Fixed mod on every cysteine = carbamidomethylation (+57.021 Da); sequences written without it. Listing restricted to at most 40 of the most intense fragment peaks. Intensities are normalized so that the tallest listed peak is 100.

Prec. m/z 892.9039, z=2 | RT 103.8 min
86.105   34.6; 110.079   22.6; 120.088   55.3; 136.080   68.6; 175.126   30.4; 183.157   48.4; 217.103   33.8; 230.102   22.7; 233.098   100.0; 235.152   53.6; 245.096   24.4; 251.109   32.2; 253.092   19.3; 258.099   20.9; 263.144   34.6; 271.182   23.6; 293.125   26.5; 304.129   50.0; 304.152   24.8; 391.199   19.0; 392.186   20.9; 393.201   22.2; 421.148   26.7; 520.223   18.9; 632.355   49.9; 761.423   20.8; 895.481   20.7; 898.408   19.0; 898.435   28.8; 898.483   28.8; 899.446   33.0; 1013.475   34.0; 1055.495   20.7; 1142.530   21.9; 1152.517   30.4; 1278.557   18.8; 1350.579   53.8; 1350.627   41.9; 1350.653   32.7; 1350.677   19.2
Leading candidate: YSAIPTPCYVLESER (90%)
PTMs: only the fixed ones
Elemental formula: C79H121N19O26S
Precursor error: -29.0 ppm
Matched intensity: 35%
Measured neutral mass: 1783.793 Da
Residues whose order the peaks leave open: Y1-S2, A3-I4, P5-P7, Y9-V10, E14-R15
Peak annotations: 136.080 is a1 | 233.098 is b2-H2O | 251.109 is b2 | 304.129 is b3-H2O | 304.152 is y2 | 391.199 is y3 | 421.148 is int. PCY | 520.223 is y4 | 895.481 is y7 | 1055.495 is y8 | 1152.517 is b10 | 1350.627 is y11

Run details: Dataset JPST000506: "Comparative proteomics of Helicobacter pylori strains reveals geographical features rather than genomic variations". Recorded for this sample: organism: Helicobacter pylori. Enzymatic digestion was performed using trypsin.